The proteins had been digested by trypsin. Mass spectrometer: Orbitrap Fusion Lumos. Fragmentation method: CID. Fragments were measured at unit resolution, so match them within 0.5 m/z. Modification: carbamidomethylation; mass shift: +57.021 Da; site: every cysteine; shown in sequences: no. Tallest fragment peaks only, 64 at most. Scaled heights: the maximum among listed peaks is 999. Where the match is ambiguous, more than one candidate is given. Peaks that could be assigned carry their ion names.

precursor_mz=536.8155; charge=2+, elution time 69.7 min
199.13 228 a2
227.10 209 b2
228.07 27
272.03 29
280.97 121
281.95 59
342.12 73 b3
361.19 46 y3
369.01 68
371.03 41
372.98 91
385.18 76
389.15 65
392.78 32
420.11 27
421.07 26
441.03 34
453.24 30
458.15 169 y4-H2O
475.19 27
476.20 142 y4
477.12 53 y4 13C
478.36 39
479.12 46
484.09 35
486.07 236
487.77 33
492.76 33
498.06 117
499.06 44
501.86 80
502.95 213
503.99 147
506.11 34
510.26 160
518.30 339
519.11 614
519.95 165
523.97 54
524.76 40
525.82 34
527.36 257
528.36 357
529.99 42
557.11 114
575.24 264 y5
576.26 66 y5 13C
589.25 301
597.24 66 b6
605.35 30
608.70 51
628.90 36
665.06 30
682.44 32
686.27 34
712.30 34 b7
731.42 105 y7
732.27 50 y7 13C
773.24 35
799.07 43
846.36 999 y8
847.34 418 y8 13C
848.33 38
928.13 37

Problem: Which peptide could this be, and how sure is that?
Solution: LIDGVVDLTK
Certainty: 0.98
Runners-up: none close

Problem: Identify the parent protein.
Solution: Uncharacterized protein (PIBRA_LOCUS1244, A0A9P0SSG9, Pieris brassicae), residues 504 to 513 (other genes whose proteins hold it: 1).

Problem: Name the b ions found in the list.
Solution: b2, b3, b6 and b7.